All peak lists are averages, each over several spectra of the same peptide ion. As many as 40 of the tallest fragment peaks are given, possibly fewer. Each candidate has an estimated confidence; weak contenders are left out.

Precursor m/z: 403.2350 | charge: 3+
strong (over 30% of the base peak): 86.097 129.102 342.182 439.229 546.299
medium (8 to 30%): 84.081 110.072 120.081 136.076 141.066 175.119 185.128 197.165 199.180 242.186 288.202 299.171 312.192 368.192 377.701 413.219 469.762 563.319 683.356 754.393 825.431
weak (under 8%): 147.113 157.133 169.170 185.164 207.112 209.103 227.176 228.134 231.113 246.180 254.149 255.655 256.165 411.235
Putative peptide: [+57.0215]-VIIAAHGNSLR
Posterior probability: 0.99
Runners-up: nothing close
Elemental formula: C52H90N18O15 | Intensity explained: 67% | Source protein: 2,3-bisphosphoglycerate-dependent phosphoglycerate mutase (gpmA, P62707) | Taxon: Escherichia coli | Stretches of unproven order: V1-I2, G7-S9
Ions assigned: 86.097 (immonium L/I); 110.072 (immonium H); 129.102 (a(1)); 157.133 (internal IA-CO); 175.119 (y(1)); 185.128 (internal IA); 199.180 (internal II-CO); 209.103 (internal AH); 227.176 (internal II); 242.186 (a(2)); 256.165 (internal IAA); 288.202 (y(2)); 342.182 (y(6)++); 377.701 (y(7)++); 413.219 (y(8)++); 469.762 (y(9)++); 546.299 (y(5)); 683.356 (y(6)); 754.393 (y(7)); 825.431 (y(8))

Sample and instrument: The specimen is from Escherichia coli. Peptide fragmentation: HCD.